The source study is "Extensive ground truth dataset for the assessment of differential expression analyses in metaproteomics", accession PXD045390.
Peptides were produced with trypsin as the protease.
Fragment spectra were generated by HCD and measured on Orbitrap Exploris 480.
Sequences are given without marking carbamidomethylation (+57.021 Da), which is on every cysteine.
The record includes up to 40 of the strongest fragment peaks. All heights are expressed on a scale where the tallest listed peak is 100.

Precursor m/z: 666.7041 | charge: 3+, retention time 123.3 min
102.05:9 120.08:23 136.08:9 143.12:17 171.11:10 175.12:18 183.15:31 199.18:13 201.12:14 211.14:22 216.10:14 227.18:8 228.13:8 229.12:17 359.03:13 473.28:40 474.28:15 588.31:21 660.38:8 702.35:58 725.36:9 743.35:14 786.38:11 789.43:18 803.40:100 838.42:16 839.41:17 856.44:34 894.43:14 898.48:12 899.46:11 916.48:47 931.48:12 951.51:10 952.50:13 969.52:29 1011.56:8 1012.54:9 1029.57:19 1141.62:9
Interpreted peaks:
y1	175.12
y5	473.28
y6	588.31
y7	702.35
y8	803.40
y9	916.48
y10	1029.57
b2	229.12
b7	743.35
b8	856.44
b9	969.52
y8-NH3	786.38
y9-H2O	898.48
y9-NH3	899.46
y10-H2O	1011.56
y10-NH3	1012.54
b8-NH3	839.41
b9-H2O	951.51
b9-NH3	952.50
a2	201.12
int. GL-CO	143.12
int. GL	171.11
int. LL-CO	199.18
int. NT	216.10
int. LL	227.18
int. IN	228.13
Imm-E	102.05
First choice: LDINTEGLLLLTNDGGLAR (very high, 99%)
Molecular formula: C86H148N24O30
Theoretical neutral mass: 1997.0793 Da
Precursor error: +5.6 ppm
Bond coverage: 10 of 18
Measured neutral mass: 1997.090 Da
Stretches of unproven order: L1-D2, I3-G7, G15-A18